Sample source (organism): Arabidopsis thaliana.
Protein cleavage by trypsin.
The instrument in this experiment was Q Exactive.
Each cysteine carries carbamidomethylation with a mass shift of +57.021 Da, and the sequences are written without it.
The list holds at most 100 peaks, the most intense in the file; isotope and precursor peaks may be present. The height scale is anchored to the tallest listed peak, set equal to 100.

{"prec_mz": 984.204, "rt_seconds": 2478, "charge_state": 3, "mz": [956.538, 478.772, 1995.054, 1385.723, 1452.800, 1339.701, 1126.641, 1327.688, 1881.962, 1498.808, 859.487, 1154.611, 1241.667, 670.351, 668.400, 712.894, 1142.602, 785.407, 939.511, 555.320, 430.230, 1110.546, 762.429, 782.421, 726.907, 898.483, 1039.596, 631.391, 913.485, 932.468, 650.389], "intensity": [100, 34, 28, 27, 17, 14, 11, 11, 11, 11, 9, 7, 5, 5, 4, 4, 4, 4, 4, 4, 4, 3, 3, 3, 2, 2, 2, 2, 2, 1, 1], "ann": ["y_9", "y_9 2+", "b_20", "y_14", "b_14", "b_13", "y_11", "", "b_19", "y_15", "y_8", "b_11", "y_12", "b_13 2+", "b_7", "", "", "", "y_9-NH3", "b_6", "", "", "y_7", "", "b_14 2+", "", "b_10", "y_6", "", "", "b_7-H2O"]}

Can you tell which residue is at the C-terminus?
Arginine, written R.

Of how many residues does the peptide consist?
Its length is 29 residues.

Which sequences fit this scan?
IGVGEVIKGWDQGILGSDGIPPMLTGGKR
Posterior probability: 99%

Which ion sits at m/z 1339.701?
m/z 1339.701 corresponds to b_13, i.e. the first 13 residues (IGVGEVIKGWDQG), charge 1+.

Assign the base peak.
Identity of m/z 956.538: y_9 - the last 9 residues (PPMLTGGKR), charge 1+.